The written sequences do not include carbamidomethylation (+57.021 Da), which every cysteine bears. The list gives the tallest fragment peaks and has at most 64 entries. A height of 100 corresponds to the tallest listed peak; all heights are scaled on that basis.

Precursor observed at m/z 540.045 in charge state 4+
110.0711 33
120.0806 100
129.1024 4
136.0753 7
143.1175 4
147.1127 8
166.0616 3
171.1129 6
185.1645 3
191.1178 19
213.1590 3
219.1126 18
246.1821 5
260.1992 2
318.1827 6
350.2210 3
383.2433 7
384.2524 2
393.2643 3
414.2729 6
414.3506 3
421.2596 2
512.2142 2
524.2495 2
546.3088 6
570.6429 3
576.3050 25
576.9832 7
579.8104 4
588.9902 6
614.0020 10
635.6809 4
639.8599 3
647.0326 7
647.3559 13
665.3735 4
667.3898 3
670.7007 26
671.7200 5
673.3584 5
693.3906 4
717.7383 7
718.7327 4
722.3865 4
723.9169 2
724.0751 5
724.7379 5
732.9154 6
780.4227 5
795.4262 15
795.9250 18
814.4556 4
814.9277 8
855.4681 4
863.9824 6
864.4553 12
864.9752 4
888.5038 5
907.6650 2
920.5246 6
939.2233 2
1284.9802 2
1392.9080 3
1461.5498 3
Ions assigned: [(147.1127, "y1 +K"), (246.1821, "y2 +V"), (383.2433, "y3 +H"), (546.3088, "y4 +Y"), (795.4262, "y14++"), (576.3050, "y15+++ +H"), (614.0020, "y16+++ +L"), (647.0326, "y17+++ +V"), (670.7007, "y18+++ +A"), (219.1126, "b2 +FA"), (318.1827, "b3 +V"), (639.8599, "b12++"), (732.9154, "b14++ +VS"), (129.1024, "y1-H2O"), (693.3906, "y12-H2O++"), (191.1178, "a2"), (143.1175, "internal AV-CO"), (171.1129, "internal AV"), (185.1645, "internal VL-CO"), (213.1590, "internal VL"), (350.2210, "internal VLH"), (421.2596, "internal AVLH"), (110.0711, "imm. H"), (120.0806, "imm. F"), (136.0753, "imm. Y"), (795.9250, "y14++ isotope")]
ID: FAVLHGEAPRISVSFYHVK
Est. probability: 99%
Modified residues: none
Chemical formula: C102H153N27O25
Bonds covered: 11 of 18
Taxon: Homo sapiens
Observed mass: 2156.151 Da

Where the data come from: Sample source (organism): Homo sapiens. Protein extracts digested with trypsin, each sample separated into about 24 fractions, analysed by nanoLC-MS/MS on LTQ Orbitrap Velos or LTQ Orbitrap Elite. The sample was digested using trypsin. Fragmentation technique: HCD.